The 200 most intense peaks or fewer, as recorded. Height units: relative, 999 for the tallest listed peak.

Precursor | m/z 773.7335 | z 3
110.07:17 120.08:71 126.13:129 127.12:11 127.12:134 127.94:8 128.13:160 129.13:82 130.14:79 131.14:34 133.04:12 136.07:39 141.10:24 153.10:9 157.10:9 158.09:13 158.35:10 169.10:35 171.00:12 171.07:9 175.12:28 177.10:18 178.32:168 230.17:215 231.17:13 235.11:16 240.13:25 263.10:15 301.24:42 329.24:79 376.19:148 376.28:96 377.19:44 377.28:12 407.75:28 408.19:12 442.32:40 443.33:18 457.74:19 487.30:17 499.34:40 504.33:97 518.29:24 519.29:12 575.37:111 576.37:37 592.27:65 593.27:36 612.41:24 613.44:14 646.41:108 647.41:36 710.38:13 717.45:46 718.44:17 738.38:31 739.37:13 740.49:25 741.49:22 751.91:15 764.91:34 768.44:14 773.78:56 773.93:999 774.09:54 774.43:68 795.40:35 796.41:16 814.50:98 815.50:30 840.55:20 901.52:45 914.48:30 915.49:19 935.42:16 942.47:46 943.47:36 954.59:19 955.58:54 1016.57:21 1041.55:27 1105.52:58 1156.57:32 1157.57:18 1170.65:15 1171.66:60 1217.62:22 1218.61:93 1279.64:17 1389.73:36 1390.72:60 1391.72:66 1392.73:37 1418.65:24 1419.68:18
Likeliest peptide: C(cam)K(tmt)GYGFVDFDSPAAAQK(tmt) (99%)
Monoisotopic mass: 2318.1771 Da
Precursor mass error: +0.7 ppm
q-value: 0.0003
Annotation:
230.17	tag ion
128.13	reporter ion
127.12	reporter ion
126.13	reporter ion
575.37	y3
646.41	y4
814.50	y6
504.33	y2
376.28	y1
129.13	reporter ion
130.14	reporter ion
120.08	F immonium
717.45	y5
942.47	b6
901.52	y7
136.07	Y immonium
576.37	y3 isotope
647.41	y4 isotope
943.47	b6 isotope
795.40	b5
131.14	reporter ion
1156.57	b8
738.38	b4
914.48	a6
815.50	y6 isotope
407.75	y6 2+
1041.55	b7
240.13	internal PAA
1418.65	b10
518.29	b2
1016.57	y8
915.49	a6 isotope
1157.57	b8 isotope
487.30	y2-NH3
796.41	b5 isotope
231.17	tag ion isotope
519.29	b2 isotope
377.28	y1 isotope
133.04	a1

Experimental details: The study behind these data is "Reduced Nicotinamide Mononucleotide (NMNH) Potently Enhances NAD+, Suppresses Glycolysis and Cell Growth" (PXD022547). Sample source (organism): Homo sapiens. Experimental condition: material: cultured cells. Enzyme: trypsin. The instrument was Orbitrap Fusion Lumos, and the fragmentation method was HCD.